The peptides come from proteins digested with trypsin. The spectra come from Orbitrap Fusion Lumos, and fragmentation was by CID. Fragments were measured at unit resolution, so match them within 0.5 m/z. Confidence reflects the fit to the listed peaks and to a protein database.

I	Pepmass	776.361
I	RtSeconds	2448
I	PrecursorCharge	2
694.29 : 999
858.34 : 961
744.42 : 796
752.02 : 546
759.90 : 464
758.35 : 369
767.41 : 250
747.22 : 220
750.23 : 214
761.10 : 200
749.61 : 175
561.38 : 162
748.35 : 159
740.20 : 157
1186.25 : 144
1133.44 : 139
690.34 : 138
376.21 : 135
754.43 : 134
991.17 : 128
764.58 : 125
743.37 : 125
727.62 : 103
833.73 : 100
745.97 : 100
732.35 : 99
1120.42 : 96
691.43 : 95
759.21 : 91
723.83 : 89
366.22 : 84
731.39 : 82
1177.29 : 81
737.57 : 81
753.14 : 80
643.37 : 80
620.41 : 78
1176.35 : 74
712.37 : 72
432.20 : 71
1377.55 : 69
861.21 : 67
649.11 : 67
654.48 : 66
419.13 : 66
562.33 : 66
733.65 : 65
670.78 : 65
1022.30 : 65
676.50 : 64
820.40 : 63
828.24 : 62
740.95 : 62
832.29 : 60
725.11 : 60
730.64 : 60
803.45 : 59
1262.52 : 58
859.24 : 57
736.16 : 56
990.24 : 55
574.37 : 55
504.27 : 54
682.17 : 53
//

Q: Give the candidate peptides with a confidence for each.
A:
* [TMT6plex]-SDFDPNIDEDR (confidence 0.98)

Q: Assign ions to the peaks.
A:
y3	419.13
y7	858.34
y9	1120.42
b2	432.20
b4	694.29
b8	1133.44
b9	1262.52
b10	1377.55
y6-18	743.37
precursor-18^2	767.41
y7 13C	859.24

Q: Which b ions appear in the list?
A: b2, b4, b8, b9 and b10.